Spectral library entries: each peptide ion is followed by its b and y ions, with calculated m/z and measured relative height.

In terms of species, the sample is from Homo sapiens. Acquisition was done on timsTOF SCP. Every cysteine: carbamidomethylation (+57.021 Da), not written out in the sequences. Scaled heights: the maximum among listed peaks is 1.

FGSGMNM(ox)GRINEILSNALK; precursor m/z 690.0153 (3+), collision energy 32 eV
pico 645.393 intens. 0.62 <y6>
pico 758.477 intens. 0.38 <y7>
pico 860.448 intens. 0.57 <y15++>
pico 932.474 intens. 0.23 <y17++>
pico 960.985 intens. 1.00 <y18++>
pico 961.467 intens. 0.88 <b18++>
pico 1114.647 intens. 0.40 <y10>

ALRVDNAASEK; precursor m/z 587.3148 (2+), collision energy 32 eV
pico 276.155 intens. 0.58 <y2>
pico 341.230 intens. 0.34 <b3>
pico 363.187 intens. 0.30 <y3>
pico 434.225 intens. 0.45 <y4>
pico 555.325 intens. 0.47 <b5>
pico 619.305 intens. 1.00 <y6>
pico 669.368 intens. 0.76 <b6>
pico 734.332 intens. 0.24 <y7>
pico 740.405 intens. 0.34 <b7>
pico 811.442 intens. 0.33 <b8>
pico 833.400 intens. 0.50 <y8>
pico 898.474 intens. 0.43 <b9>
pico 989.501 intens. 0.32 <y9>
pico 1027.517 intens. 0.32 <b10>

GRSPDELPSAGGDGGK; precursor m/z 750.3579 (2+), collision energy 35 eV
pico 490.226 intens. 0.42 <y6>
pico 513.242 intens. 0.77 <b5>
pico 642.284 intens. 1.00 <b6>
pico 745.348 intens. 1.00 <y9>
pico 755.368 intens. 0.80 <b7>
pico 1010.490 intens. 0.91 <b10>

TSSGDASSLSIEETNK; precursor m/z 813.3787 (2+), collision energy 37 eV
pico 261.156 intens. 0.71 <y2>
pico 333.140 intens. 0.48 <b4>
pico 362.203 intens. 0.82 <y3>
pico 448.167 intens. 0.90 <b5>
pico 491.246 intens. 0.45 <y4>
pico 519.205 intens. 0.79 <b6>
pico 606.237 intens. 0.49 <b7>
pico 620.289 intens. 1.00 <y5>
pico 693.269 intens. 0.19 <b8>
pico 733.373 intens. 0.33 <y6>
pico 806.353 intens. 0.05 <b9>
pico 820.405 intens. 0.89 <y7>
pico 893.385 intens. 0.32 <b10>
pico 933.489 intens. 0.59 <y8>
pico 1006.469 intens. 0.37 <b11>
pico 1020.521 intens. 0.30 <y9>
pico 1107.553 intens. 0.85 <y10>
pico 1178.590 intens. 0.41 <y11>
pico 1264.554 intens. 0.51 <b13>
pico 1293.617 intens. 0.31 <y12>
pico 1350.638 intens. 0.32 <y13>
pico 1365.602 intens. 0.11 <b14>
pico 1479.645 intens. 0.22 <b15>

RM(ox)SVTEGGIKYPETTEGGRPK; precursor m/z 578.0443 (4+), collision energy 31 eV
pico 372.704 intens. 0.94 <y7++>
pico 389.182 intens. 0.22 <b7++>
pico 457.288 intens. 0.31 <y4>
pico 490.244 intens. 0.58 <b4>
pico 514.310 intens. 0.28 <y5>
pico 536.275 intens. 0.78 <y10++>
pico 591.292 intens. 0.40 <b5>
pico 619.814 intens. 0.67 <b11++>
pico 643.352 intens. 0.25 <y6>
pico 720.334 intens. 0.58 <b6>
pico 732.861 intens. 0.76 <b13++>
pico 744.400 intens. 0.76 <y7>
pico 777.356 intens. 0.23 <b7>
pico 783.385 intens. 1.00 <b14++>
pico 834.377 intens. 0.40 <b8>

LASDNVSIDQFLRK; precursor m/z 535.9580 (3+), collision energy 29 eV
pico 416.298 intens. 0.67 <y3>
pico 501.230 intens. 0.85 <b5>
pico 610.343 intens. 0.95 <y10++>
pico 687.331 intens. 0.48 <b7>
pico 691.425 intens. 0.50 <y5>
pico 711.373 intens. 0.74 <y12++>
pico 746.891 intens. 1.00 <y13++>
pico 806.452 intens. 1.00 <y6>
pico 919.536 intens. 0.82 <y7>
pico 1006.568 intens. 0.69 <y8>
pico 1105.636 intens. 0.35 <y9>